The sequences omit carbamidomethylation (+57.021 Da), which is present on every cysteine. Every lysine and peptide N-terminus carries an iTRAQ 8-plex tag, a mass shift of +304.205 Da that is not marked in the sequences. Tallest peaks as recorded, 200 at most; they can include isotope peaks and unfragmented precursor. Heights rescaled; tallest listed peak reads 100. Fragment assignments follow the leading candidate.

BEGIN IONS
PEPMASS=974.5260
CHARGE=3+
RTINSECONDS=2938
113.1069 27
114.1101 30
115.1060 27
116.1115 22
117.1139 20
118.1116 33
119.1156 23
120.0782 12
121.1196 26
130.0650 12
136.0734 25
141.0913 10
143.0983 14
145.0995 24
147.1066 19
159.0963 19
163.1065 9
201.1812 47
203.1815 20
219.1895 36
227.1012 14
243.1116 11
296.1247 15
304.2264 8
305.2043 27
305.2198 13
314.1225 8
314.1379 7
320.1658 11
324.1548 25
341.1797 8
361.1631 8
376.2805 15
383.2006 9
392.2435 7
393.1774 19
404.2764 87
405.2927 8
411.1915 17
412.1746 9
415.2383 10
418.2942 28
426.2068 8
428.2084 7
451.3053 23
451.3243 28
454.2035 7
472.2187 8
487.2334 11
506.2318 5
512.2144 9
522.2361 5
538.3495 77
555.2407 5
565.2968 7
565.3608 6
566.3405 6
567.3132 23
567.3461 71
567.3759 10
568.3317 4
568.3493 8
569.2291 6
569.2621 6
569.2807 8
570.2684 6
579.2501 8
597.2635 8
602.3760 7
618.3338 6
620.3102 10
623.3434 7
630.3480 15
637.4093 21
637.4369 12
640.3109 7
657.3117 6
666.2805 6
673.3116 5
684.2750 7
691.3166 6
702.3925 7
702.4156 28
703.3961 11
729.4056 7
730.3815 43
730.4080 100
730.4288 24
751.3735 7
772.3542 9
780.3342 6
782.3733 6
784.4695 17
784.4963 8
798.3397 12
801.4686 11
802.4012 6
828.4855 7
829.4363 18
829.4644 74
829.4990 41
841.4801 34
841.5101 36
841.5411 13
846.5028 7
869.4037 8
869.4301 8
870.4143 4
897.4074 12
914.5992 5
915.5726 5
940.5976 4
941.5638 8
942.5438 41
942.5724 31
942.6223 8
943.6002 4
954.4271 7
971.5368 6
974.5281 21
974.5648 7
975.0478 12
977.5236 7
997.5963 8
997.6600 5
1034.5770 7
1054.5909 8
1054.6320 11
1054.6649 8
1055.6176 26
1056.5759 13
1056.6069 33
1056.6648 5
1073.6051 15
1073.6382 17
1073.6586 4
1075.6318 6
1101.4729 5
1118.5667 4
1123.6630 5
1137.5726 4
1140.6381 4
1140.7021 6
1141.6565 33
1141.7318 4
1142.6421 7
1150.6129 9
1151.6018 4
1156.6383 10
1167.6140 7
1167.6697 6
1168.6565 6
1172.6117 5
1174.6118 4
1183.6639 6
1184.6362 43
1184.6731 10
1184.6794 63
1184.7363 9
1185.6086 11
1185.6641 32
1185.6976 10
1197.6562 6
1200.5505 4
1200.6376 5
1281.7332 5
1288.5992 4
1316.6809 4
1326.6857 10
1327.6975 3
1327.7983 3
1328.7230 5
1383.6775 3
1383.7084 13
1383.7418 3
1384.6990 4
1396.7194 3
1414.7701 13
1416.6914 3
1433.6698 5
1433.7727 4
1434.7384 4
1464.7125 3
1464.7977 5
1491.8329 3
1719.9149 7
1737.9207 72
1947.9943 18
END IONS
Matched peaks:
451.3243	y1
538.3495	y2
637.4093	y3
784.4963	y4
841.5101	y5
940.5976	y6
997.5963	y7
1054.6320	y8
1141.6565	y9
1414.7701	y11
1737.9207	y14
404.2764	b1
567.3461	b2
730.4080	b3
829.4644	b4
942.5724	b5
1056.6069	b6
1184.6731	b7
1281.7332	b8
1123.6630	y9-H2O
1719.9149	y14-H2O
376.2805	a1
702.4156	a3
974.5281	prec^3+
296.1247	PES-H2O internal
314.1379	PES internal
324.1548	PPE internal
411.1915	PPES internal
426.2068	YYV internal
136.0734	Imm-Y
113.1069	reporter
114.1101	reporter
115.1060	reporter
116.1115	reporter
117.1139	reporter
118.1116	reporter
119.1156	reporter
121.1196	reporter
568.3493	b2 isotope
Possible sequences:
- VYYVLNQPPESWSGGVGFVSK | 99%
Mods: only the fixed ones
Formula: C123[13C]14H205N31[15N]2O37
Precursor mass error: -0.8 ppm
Explained intensity: 41%
Bonds covered: 18 of 20
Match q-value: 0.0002
Neutral mass: 2920.556 Da

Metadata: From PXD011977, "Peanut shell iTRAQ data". This one is from Arachis hypogaea. Recorded for this sample: run type: fraction series; material: shell; extract: high-pH reversed-phase peptide fraction; itraq channels: mixed treatment conditions. Protein digestion was performed with trypsin. MS used: TripleTOF 5600.